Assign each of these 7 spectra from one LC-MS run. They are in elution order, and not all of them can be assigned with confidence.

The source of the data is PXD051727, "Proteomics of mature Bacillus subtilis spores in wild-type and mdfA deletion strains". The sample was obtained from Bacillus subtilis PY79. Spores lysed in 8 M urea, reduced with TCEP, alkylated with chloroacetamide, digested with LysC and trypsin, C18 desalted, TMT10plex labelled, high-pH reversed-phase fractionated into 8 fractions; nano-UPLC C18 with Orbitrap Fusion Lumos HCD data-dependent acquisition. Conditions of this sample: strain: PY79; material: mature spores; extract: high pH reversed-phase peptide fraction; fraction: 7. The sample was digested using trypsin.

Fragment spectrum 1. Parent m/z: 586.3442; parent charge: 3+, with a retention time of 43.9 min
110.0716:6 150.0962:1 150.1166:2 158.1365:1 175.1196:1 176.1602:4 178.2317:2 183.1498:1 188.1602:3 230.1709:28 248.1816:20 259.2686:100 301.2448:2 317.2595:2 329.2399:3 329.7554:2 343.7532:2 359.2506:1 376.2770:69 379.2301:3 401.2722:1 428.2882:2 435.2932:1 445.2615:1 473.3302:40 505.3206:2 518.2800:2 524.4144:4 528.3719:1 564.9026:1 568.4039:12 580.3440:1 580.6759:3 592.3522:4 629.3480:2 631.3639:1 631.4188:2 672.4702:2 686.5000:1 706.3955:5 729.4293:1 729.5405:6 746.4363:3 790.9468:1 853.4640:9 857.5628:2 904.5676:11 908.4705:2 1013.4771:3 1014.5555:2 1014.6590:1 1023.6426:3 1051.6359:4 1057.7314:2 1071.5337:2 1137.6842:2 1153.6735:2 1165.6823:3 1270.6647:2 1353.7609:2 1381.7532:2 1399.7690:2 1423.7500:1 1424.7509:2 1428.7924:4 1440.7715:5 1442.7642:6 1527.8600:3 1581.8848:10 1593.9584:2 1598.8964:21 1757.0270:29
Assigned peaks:
376.2770: y1+ +K(tmt)
505.3206: y2+ +E
592.3522: y3+ +S
706.3955: y4+ +N
853.4640: y5+ +F
1071.5337: y6+ +W(diox)
1428.7924: y7+ +K(tmt)
329.2399: b1+ +(tmt)-V
686.5000: b2+ +K(tmt)
343.7532: b2++
904.5676: b3+ +W(diox)
1051.6359: b4+ +F
1165.6823: b5+ +N
1381.7532: b7+ +SE
359.2506: y1-NH3+
301.2448: a1+
1023.6426: a4+
1137.6842: a5+
1353.7609: a7+
580.3440: prec-H2O+++
580.6759: prec-NH3+++
1757.0270: prec+
230.1709: whole tag
Best hit: (tmt)-VK(tmt)W(diox)FNSEK(tmt)
Assignment confidence: 0.90
Not ruled out: none in contention
Precursor neutral mass: 1756.011 Da

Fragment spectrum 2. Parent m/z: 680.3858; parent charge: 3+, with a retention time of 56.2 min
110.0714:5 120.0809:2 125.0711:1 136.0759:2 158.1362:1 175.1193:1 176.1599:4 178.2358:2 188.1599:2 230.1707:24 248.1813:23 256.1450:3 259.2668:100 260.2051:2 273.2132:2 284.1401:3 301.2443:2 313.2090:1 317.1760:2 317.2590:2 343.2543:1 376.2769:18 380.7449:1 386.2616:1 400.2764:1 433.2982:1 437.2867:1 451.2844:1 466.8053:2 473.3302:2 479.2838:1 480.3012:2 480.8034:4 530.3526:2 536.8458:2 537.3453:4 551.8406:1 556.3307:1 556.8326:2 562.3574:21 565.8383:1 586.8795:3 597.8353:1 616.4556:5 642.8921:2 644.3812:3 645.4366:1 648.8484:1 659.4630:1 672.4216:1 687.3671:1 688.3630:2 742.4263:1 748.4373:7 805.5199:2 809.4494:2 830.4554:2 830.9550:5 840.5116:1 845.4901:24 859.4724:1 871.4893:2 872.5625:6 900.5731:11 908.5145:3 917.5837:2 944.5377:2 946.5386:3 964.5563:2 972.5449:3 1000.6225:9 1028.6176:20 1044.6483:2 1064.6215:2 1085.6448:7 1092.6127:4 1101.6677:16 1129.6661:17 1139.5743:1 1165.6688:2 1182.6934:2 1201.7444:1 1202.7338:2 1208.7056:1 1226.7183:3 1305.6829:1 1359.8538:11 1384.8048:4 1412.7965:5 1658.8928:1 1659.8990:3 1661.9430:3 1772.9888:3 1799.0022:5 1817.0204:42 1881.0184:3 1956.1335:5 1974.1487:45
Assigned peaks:
376.2769: y1+ +K(tmt)
562.3574: y2+ +W
748.4373: y3+ +W
845.4901: y4+ +P
946.5386: y5+ +T
1661.9430: y9+
964.5563: b4+
1092.6127: b5+ +Q
1028.6176: b5-CH4SO+
1129.6661: b6-CH4SO+
1226.7183: b7-CH4SO+
1412.7965: b8-CH4SO+
1064.6215: a5+
230.1707: whole tag
Best hit: (tmt)-M(ox)K(tmt)TEQTPWWK(tmt) isolated at M+1
Assignment confidence: 0.90
Not ruled out: none in contention
Precursor neutral mass: 2038.136 Da (M+1 peak)

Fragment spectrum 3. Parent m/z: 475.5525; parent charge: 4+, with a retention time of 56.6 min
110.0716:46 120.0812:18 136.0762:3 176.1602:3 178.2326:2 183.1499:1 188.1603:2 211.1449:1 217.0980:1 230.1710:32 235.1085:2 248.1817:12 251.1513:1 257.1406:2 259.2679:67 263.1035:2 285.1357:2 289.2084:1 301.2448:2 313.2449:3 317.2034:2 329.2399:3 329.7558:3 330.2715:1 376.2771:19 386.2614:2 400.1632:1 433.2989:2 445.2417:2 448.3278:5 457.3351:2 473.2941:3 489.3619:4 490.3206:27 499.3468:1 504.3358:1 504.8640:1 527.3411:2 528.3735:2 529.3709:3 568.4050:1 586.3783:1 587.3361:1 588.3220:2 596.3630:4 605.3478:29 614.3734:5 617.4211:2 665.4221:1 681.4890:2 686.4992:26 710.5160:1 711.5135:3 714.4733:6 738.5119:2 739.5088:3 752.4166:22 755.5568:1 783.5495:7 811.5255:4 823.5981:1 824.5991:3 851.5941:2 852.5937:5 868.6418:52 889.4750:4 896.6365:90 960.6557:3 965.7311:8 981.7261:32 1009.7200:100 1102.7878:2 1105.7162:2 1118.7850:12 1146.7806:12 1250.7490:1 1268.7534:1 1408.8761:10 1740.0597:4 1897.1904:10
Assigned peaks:
376.2771: y1+ +K(tmt)
490.3206: y2+ +N
605.3478: y3+ +D
752.4166: y4+ +F
889.4750: y5+ +H
445.2417: y5++
329.2399: b1+ +(tmt)-V
686.4992: b2+ +K(tmt)
783.5495: b3+ +P
896.6365: b4+ +I
1009.7200: b5+ +L
1146.7806: b6+ +H
1408.8761: b8+ +FD
473.2941: y2-NH3+
587.3361: y3-H2O+
588.3220: y3-NH3+
301.2448: a1+
755.5568: a3+
868.6418: a4+
981.7261: a5+
1118.7850: a6+
183.1499: internal-PI-CO
211.1449: internal-PI
235.1085: internal-FD-CO
251.1513: internal-LH
257.1406: internal-HF-CO
263.1035: internal-FD
285.1357: internal-HF
400.1632: internal-HFD
568.4050: internal-K(tmt)PI
681.4890: internal-K(tmt)PIL
110.0716: imm H
120.0812: imm F
230.1710: whole tag
Best hit: (tmt)-VK(tmt)PILHFDNK(tmt) isolated at M+1
Assignment confidence: 0.99
Not ruled out: none in contention
Precursor neutral mass: 1898.181 Da (M+1 peak)

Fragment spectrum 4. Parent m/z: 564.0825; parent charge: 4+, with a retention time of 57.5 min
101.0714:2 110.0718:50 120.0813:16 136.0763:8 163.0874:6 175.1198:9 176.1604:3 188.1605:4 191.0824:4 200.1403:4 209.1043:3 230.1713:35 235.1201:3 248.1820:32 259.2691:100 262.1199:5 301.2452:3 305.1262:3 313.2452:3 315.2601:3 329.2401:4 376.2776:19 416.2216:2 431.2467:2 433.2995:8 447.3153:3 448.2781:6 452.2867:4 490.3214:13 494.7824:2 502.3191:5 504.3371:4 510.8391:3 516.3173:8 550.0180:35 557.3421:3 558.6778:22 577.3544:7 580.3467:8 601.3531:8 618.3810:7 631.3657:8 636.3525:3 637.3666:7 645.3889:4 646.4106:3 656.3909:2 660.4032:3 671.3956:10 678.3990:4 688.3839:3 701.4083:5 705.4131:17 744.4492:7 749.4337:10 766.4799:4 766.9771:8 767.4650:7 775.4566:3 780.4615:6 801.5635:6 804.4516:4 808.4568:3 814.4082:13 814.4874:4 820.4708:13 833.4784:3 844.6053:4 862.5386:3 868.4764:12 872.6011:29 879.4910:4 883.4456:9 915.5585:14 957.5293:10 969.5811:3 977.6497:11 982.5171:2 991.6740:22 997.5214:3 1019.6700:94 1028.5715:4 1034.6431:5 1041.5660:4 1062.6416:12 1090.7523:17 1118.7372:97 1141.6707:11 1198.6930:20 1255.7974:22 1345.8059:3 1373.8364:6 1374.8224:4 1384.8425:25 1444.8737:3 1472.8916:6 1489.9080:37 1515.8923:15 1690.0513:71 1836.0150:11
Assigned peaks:
376.2776: y1+ +K(tmt)
490.3214: y2+ +N
618.3810: y3+ +Q
705.4131: y4+ +S
868.4764: y5+ +Y
997.5214: y6+ +E
801.5635: b3+ +(tmt)-K(tmt)LT
872.6011: b4+ +A
1019.6700: b5+ +F
1118.7372: b6+ +V
1255.7974: b7+ +H
1384.8425: b8+ +E
601.3531: y3-NH3+
688.3839: y4-NH3+
844.6053: a4+
991.6740: a5+
101.0714: imm Q
110.0718: imm H
120.0813: imm F
136.0763: imm Y
230.1713: whole tag
Best hit: (tmt)-K(tmt)LTAFVHEYSQNK(tmt) isolated at M+1
Assignment confidence: 0.99
Not ruled out: none in contention
Precursor neutral mass: 2252.301 Da (M+1 peak)

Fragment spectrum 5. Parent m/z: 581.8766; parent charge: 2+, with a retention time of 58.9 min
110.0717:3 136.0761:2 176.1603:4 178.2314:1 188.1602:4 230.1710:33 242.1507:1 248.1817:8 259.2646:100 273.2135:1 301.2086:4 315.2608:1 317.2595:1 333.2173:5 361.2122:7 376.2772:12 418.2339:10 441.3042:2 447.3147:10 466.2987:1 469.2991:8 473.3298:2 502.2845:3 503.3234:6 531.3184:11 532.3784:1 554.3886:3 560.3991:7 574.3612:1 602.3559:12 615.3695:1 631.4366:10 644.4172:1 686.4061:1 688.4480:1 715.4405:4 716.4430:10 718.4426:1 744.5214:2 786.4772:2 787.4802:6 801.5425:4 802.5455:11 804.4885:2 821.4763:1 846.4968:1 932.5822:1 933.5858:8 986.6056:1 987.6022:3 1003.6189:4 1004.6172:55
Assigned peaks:
376.2772: y1+ +K(tmt)
447.3147: y2+ +A
560.3991: y3+ +L
631.4366: y4+ +A
744.5214: y5+ +I
801.5425: y6+ +G
361.2122: b1+ +(tmt)-M
418.2339: b2+ +G
531.3184: b3+ +I
602.3559: b4+ +A
715.4405: b5+ +L
786.4772: b6+ +A
333.2173: a1+
503.3234: a3+
574.3612: a4+
242.1507: internal-GIA
230.1710: whole tag
716.4430: b5+ isotope
787.4802: b6+ isotope
802.5455: y6+ isotope
Best hit: (tmt)-MGIALAK(tmt) isolated at M+1
Assignment confidence: 0.99
Not ruled out: none in contention
Precursor neutral mass: 1161.739 Da (M+1 peak)

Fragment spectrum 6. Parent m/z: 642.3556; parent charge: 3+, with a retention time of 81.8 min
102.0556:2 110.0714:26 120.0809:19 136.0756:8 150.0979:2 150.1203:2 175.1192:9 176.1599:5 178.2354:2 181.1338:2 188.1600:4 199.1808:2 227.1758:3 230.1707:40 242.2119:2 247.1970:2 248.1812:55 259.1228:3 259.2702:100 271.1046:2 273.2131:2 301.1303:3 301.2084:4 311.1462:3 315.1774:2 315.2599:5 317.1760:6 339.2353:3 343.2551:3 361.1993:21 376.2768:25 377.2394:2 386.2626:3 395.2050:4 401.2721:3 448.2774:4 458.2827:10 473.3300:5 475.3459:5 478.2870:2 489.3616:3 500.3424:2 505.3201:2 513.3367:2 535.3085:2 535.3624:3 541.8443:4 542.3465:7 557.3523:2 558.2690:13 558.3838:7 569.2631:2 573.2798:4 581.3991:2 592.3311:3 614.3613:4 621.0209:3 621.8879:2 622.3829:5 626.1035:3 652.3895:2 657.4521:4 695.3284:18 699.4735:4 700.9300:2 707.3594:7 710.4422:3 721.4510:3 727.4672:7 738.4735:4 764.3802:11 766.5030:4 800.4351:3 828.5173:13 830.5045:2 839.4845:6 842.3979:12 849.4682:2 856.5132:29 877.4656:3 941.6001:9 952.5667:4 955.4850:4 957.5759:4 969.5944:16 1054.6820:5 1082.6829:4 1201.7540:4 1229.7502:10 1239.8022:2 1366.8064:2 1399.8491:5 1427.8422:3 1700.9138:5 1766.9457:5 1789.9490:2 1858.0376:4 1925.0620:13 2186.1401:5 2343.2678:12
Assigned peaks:
175.1192: y1+ +R
395.2050: y3+ +GY
558.2690: y4+ +Y
695.3284: y5+ +H
842.3979: y6+ +F
955.4850: y7+ +L
727.4672: b4+
856.5132: b5+ +E
969.5944: b6+ +L
1082.6829: b7+ +L
541.8443: b7++
1229.7502: b8+ +F
1366.8064: b9+ +H
581.3991: b3-NH3+
710.4422: b4-NH3+
839.4845: b5-NH3+
952.5667: b6-NH3+
699.4735: a4+
828.5173: a5+
941.6001: a6+
1054.6820: a7+
1201.7540: a8+
102.0556: imm E
110.0714: imm H
120.0809: imm F
136.0756: imm Y
230.1707: whole tag
542.3465: b7++ isotope
Best hit: (tmt)-RIVEELLFHYGYR isolated at M+1
Assignment confidence: 0.90
Not ruled out: none in contention
Precursor neutral mass: 1924.045 Da (M+1 peak)

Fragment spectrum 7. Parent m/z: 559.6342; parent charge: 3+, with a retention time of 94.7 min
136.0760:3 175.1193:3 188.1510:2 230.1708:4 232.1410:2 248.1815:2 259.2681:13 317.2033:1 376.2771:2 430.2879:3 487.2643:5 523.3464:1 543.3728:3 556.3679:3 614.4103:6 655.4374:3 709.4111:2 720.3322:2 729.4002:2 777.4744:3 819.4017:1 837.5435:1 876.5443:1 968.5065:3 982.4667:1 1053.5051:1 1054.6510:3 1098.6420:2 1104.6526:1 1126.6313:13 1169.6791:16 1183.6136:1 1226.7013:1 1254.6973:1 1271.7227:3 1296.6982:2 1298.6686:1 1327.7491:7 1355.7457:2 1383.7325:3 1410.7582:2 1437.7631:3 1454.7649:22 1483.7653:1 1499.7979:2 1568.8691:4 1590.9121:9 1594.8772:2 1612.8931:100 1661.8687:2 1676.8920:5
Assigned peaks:
175.1193: y1+ +R
317.2033: b1+ +(tmt)-S
430.2879: b2+ +I
543.3728: b3+ +L
614.4103: b4+ +A
777.4744: b5+ +Y
876.5443: b6+ +V
1126.6313: b8+ +LD(na)
1254.6973: b9+ +Q
1355.7457: b10+ +T
487.2643: y4-CH4SO+
1183.6136: y10-CH4SO+
1296.6982: y11-CH4SO+
1098.6420: a8+
1226.7013: a9+
1327.7491: a10+
1676.8920: prec+
136.0760: imm Y
230.1708: whole tag
Best hit: (tmt)-SILAYVLDQTM(ox)R, carrying a sodium ion in place of a proton (+21.982 Da) at an undetermined site
Assignment confidence: 0.40
Not ruled out: none in contention
Precursor neutral mass: 1675.881 Da